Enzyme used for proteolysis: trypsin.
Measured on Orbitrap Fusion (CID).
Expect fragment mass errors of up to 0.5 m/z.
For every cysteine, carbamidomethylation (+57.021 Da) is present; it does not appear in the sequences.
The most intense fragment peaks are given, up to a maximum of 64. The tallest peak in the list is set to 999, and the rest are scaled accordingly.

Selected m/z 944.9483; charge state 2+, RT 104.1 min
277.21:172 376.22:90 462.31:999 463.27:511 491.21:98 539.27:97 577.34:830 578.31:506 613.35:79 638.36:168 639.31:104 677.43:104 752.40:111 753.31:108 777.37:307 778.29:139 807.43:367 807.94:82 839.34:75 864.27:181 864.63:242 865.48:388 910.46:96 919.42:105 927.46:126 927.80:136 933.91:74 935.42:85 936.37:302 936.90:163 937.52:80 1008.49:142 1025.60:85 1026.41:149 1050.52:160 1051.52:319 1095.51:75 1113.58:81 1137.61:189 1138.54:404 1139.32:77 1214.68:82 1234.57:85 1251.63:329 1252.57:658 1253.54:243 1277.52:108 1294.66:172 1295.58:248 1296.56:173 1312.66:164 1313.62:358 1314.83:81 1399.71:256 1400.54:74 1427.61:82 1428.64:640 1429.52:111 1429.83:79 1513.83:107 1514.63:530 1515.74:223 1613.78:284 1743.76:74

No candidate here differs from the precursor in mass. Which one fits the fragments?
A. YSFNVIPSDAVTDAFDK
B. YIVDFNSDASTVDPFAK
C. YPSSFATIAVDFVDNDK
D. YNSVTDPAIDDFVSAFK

B fits best. Matched b and y ions per candidate: 2 for A, 18 for B, 3 for C and 1 for D.

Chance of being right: 0.99
Labelled peaks:
  277.21 b2
  376.22 b3
  462.31 y4
  491.21 b4
  577.34 y5
  638.36 b5
  752.40 b6
  777.37 y7
  778.29 y7 M+1
  839.34 b7
  864.63 y8
  935.42 y9
  936.37 precursor-H2O^2
  1008.49 b9-NH3
  1025.60 b9
  1050.52 y10
  1095.51 b10-NH3
  1137.61 y11
  1234.57 y12-NH3
  1251.63 y12
  1294.66 b12-H2O
  1295.58 b12-NH3
  1296.56 b12-NH3 M+1
  1312.66 b12
  1399.71 a13
  1427.61 b13
  1513.83 y14